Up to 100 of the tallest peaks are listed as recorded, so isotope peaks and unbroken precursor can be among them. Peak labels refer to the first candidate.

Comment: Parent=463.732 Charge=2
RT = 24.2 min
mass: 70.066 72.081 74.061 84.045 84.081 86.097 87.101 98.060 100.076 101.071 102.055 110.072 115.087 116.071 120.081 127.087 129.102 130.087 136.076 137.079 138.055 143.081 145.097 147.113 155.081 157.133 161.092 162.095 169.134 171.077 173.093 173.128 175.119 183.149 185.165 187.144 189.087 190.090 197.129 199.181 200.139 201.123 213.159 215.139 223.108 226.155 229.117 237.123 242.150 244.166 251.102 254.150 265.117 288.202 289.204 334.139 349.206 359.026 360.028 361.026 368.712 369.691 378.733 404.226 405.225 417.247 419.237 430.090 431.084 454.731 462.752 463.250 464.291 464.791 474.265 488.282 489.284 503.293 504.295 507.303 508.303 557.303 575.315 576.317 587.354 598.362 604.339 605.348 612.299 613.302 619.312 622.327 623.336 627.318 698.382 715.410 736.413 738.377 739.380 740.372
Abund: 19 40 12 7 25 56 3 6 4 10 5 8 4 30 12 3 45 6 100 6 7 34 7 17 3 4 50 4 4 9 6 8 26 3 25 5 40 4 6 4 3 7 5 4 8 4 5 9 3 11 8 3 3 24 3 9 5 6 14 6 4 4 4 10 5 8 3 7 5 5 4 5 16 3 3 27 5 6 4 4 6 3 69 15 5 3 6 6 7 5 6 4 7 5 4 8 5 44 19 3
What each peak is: Imm-T (74.06), Imm-E-18 (84.05), Imm-L/I (86.10), Imm-L/I M+1 (87.10), Imm-E (102.06), Imm-Y (136.08), Imm-Y M+1 (137.08), a2 (161.09), a2 M+1 (162.10), b2-18 (171.08), y1 (175.12), b2 (189.09), b2 M+1 (190.09), int. YS-28 (223.11), int. TY-28 (237.12), int. YS (251.10), int. TY (265.12), y2 (288.20), y2 M+1 (289.20), b3-18 (334.14), y6^2 (369.69), y3 (417.25), precursor-18^2 (454.73), y4 (488.28), y4 M+1 (489.28), y5-18 (557.30), y5 (575.32), y5 M+1 (576.32), y6 (738.38), y6 M+1 (739.38)
Ranked matches:
  STYSAEIR, probability 0.99
Modifications: none
Elemental formula: C39H63N11O15
Calculated monoisotopic mass: 925.4505 Da
Cleavages seen: 6 of 7
Organism: Nasonia vitripennis
Stretches of unproven order: S1-T2
Looks chimeric with: KPVGDDVATVTQR [z=3] - b2 (226.16), y3 (404.23), y4 (503.29), y5 (604.34), b6 (612.30)

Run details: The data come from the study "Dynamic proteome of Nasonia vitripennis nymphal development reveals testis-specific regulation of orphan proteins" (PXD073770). The sample was sourced from Nasonia vitripennis. Digestion of the proteins employed trypsin. The instrument in this experiment was Q Exactive HF.